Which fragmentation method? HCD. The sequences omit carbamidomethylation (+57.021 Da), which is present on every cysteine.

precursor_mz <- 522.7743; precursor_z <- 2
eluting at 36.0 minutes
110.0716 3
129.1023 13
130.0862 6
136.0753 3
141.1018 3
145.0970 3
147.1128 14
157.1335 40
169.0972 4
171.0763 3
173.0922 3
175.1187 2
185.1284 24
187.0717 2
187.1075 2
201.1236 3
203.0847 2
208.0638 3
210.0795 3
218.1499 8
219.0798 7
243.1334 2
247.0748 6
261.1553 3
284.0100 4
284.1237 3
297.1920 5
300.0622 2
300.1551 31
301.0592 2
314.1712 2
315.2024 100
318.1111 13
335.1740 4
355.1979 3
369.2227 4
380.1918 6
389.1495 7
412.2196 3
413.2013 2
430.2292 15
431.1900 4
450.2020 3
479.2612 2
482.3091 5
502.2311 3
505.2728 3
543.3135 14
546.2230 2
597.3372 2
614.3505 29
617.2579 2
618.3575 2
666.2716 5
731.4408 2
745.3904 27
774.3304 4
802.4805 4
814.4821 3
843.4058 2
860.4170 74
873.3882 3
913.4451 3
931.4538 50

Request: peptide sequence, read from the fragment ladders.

The precursor at m/z 522.7743, charge 2+, has a neutral mass of 1043.534 Da.

y ladder, starting at 19.018 for water plus a proton, read from the C-terminus:
y1 147.1128: +128.0950 = K
y2 218.1499: +71.0371 = A
y3 315.2024: +97.0525 = P
y4 430.2292: +115.0268 = D
y5 543.3135: +113.0843 = L/I
y6 614.3505: +71.0370 = A
y7 745.3904: +131.0399 = M
y8 860.4170: +115.0266 = D
y9 931.4538: +71.0368 = A
Step from the last y ion to MH+: 113.09 = L/I

The b series is read from the N-terminus and starts from a proton (1.007):
b2 185.1284: +184.1211 = a mass that would fit A + L/I
b3 300.1551: +115.0267 = D
b5 502.2311: +202.0760 = a mass that would fit A + M, or D + S, or T + T

The match is the peptide IADMALDPAK. Its calculated mass is 1043.532 Da. Telling L from I takes more than these masses.

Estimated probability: 99%
Fragment matches:
- y1-H2O, 129.1023
- y1-NH3, 130.0862
- int. PA-CO, 141.1018
- y1, 147.1128
- a2, 157.1335
- int. PA, 169.0972
- b2, 185.1284
- int. AD, 187.0717
- y2-NH3, 201.1236
- int. MA, 203.0847
- y2, 218.1499
- int. DM-CO, 219.0798
- int. DM, 247.0748
- int. DPA, 284.1237
- y3-H2O, 297.1920
- b3, 300.1551
- y3, 315.2024
- int. ADM, 318.1111
- int. ADMA, 389.1495
- y4-H2O, 412.2196
- y4-NH3, 413.2013
- y4, 430.2292
- b5, 502.2311
- y5, 543.3135
- y6, 614.3505
- y7, 745.3904
- y8, 860.4170
- y9-H2O, 913.4451
- y9, 931.4538